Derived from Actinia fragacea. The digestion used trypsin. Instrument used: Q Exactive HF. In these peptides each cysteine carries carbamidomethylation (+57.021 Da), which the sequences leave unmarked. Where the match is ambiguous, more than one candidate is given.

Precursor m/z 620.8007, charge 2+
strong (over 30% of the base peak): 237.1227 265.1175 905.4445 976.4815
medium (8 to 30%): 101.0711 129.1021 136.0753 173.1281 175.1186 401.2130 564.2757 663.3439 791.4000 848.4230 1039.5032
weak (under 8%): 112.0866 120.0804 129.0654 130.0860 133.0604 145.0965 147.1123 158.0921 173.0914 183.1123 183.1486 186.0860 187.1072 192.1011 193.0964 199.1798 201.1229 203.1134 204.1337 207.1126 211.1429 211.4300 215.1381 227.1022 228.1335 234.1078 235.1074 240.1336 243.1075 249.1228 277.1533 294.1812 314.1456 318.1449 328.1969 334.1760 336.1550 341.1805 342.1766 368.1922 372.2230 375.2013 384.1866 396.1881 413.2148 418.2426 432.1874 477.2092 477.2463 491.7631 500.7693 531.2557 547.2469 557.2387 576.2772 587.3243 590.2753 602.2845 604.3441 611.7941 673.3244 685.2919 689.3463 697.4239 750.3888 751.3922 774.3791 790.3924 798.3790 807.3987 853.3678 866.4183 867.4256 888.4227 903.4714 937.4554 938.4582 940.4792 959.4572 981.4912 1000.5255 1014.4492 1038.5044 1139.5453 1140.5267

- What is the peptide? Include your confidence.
  TYAGGQVYPER - almost certain, 99%

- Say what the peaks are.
  Imm-Q 101.0711, Imm-R-NH3 112.0866, int(AG) 129.0654, Imm-Y 136.0753, y1-NH3 158.0921, y1 175.1186, int(GQ) 186.0860, int(YA-CO) 207.1126, int(PE) 227.1022, int(QV) 228.1335, int(YA) 235.1074, a2 237.1227, int(GGQ) 243.1075, b2 265.1175, int(AGGQ) 314.1456, b3-H2O 318.1449, b3 336.1550, int(GGQV) 342.1766, y3-NH3 384.1866, y3 401.2130, b5-H2O 432.1874, y4-NH3 547.2469, y4 564.2757, parent-H2O++ 611.7941, y5 663.3439, y6-NH3 774.3791, y6 791.4000, y7 848.4230, y8-NH3 888.4227, y8 905.4445, y9-NH3 959.4572, y9 976.4815, y10 1139.5453